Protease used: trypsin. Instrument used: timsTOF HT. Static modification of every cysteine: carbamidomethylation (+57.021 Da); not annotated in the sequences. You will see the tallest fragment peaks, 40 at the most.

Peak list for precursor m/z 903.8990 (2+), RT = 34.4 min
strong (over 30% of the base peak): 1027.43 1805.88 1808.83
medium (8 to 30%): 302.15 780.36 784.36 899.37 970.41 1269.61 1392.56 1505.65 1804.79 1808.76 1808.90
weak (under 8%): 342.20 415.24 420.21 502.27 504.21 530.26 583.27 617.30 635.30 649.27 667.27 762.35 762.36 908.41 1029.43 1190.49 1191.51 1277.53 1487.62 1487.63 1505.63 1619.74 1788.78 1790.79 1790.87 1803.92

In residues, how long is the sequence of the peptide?
The peptide has 17 residues.

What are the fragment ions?
1027.43 y10
1505.65 y14
1392.56 y13
780.36 b7
970.41 y9
302.15 b3
784.36 y7
899.37 y8
617.30 b6
1190.49 y11
762.35 b7-H2O
1487.63 y14-H2O
530.26 b5
415.24 b4
1277.53 y12
420.21 y4
908.41 b9
583.27 y5
342.20 internal IID

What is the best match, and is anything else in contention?
GMIIDSYGADSNYSGEK
Probability correct: 0.99